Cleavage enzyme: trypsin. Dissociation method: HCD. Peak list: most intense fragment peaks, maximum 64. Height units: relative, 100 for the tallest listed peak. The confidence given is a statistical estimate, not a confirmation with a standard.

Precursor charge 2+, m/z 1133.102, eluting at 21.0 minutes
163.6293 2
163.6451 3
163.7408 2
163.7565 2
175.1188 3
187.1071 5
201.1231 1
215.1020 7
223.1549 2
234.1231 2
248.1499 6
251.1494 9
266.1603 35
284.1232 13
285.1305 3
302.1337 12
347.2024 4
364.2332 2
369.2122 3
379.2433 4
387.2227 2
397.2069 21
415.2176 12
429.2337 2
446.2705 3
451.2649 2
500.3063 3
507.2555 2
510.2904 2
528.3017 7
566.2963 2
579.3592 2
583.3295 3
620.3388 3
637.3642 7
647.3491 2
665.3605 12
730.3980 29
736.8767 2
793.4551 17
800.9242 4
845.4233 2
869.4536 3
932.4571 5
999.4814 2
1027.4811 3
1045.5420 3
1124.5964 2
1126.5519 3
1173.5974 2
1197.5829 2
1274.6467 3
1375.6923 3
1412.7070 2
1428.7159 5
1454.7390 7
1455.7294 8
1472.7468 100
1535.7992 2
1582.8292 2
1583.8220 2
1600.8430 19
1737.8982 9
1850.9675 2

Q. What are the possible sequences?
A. DVSLLHKPTTQISDFHVATR
ID confidence: confident

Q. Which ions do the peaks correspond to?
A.
y13: 1472.7468
internal HK: 266.1603
y6: 730.3980
b4-H2O: 397.2069
y14: 1600.8430
b7: 793.4551
b3-H2O: 284.1232
b6: 665.3605
b4: 415.2176
b3: 302.1337
internal LH: 251.1494
y15: 1737.8982
y13-NH3: 1455.7294
b5: 528.3017
y13-H2O: 1454.7390
a6: 637.3642
b2: 215.1020
y8: 932.4571
a2: 187.1071
internal LHK: 379.2433
y3: 347.2024
y14²⁺: 800.9242
y5: 583.3295
y12: 1375.6923
y9: 1045.5420
y15²⁺: 869.4536
y11: 1274.6467
y4: 446.2705
y1: 175.1188
a5: 500.3063
y10: 1173.5974
internal LH-CO: 223.1549
y14-NH3: 1583.8220
p-NH3²⁺: 1124.5964
a4: 387.2227
internal SLLH: 451.2649
y7: 845.4233
b6-H2O: 647.3491
y13²⁺: 736.8767
y14-H2O: 1582.8292
internal LLH: 364.2332
y16: 1850.9675
b14: 1535.7992
b5-H2O: 510.2904
internal SL: 201.1231

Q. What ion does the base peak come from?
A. m/z 1472.7468, ion y13, the last 13 residues (PTTQISDFHVATR), charge 1+.